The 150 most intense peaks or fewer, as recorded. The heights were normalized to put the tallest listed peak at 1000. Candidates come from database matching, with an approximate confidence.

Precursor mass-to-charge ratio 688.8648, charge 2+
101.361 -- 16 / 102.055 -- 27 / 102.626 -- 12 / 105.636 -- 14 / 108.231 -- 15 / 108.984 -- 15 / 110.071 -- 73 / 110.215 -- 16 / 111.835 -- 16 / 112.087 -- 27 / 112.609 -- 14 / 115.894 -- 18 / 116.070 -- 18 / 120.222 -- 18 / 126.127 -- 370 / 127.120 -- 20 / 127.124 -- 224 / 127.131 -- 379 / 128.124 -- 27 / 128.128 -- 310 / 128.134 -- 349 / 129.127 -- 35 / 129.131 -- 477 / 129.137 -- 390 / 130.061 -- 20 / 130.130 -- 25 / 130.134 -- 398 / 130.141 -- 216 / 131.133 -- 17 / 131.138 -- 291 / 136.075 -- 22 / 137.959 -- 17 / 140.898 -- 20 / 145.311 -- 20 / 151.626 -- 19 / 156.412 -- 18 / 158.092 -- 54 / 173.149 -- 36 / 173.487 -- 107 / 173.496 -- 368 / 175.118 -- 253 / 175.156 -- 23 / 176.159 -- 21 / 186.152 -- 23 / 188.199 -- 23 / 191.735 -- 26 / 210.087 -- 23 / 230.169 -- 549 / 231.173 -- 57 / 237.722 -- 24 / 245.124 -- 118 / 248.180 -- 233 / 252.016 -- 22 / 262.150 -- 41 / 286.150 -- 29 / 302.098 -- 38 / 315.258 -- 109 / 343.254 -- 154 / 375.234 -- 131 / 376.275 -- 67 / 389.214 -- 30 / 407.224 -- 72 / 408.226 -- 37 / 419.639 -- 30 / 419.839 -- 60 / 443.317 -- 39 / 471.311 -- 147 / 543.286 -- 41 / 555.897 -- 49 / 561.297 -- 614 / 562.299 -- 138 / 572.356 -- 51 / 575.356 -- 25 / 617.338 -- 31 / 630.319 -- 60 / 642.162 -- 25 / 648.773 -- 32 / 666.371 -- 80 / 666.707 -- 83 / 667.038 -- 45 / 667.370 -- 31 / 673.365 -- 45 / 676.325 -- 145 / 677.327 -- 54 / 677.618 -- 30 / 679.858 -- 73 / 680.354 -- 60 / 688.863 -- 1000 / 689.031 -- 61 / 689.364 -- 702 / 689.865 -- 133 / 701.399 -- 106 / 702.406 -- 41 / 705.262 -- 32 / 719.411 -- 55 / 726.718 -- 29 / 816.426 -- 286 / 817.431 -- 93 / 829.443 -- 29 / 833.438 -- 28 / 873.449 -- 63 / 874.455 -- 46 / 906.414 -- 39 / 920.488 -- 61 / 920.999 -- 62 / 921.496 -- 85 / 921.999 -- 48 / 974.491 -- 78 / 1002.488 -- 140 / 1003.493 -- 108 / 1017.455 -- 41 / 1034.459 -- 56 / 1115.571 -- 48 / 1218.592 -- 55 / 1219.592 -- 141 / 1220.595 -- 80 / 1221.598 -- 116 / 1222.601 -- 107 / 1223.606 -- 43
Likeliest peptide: [TMT6plex]-LQTES[Formyl]GELSR [very likely]
Mods: a TMT 6/10/11-plex tag on the N-terminus and formylation on S5
Chemical formula: C54[13C]4H98N15[15N]O22
Mass error: +0.3 ppm
Matched intensity: 74%
Backbone bonds with an ion: 9 of 9
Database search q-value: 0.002
Measured neutral mass: 1375.715 Da
Residues whose order the peaks leave open: none
Peak annotations: [(688.863, "p 2+"), (689.364, "p 2+ isotope"), (561.297, "y5"), (230.169, "intact tag"), (129.131, "reporter ion"), (130.134, "reporter ion"), (129.137, "reporter ion"), (127.131, "reporter ion"), (126.127, "reporter ion"), (128.134, "reporter ion"), (128.128, "reporter ion"), (131.138, "reporter ion"), (816.426, "b5"), (175.118, "y1"), (127.124, "reporter ion"), (130.141, "reporter ion"), (343.254, "b1"), (471.311, "b2"), (676.325, "y6"), (1002.488, "b7"), (562.299, "y5 isotope"), (689.865, "p 2+ 2nd isotope"), (375.234, "y3"), (245.124, "y2-NH3"), (315.258, "a1"), (1003.493, "b7 isotope"), (701.399, "b4"), (817.431, "b5 isotope"), (974.491, "a7"), (679.858, "p-H2O 2+"), (873.449, "b6"), (680.354, "p-H2O 2+ isotope"), (231.173, "intact tag isotope"), (677.327, "y6 isotope"), (158.092, "y1-NH3"), (572.356, "b3"), (1115.571, "b8"), (874.455, "b6 isotope"), (1017.455, "y9-NH3"), (262.150, "y2"), (543.286, "y5-H2O"), (702.406, "b4 isotope"), (906.414, "y8"), (443.317, "a2"), (302.098, "int ES[Formyl]G"), (129.127, "reporter ion"), (128.124, "reporter ion"), (102.055, "immonium E"), (112.087, "immonium R-NH3"), (130.130, "reporter ion"), (127.120, "reporter ion"), (131.133, "reporter ion")]

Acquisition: The biological material was derived from Sus scrofa domesticus. Experimental condition: strain: Large White; material: myocardial tissue. Enzyme used for proteolysis: trypsin. How were the spectra acquired? On Orbitrap Fusion, using HCD.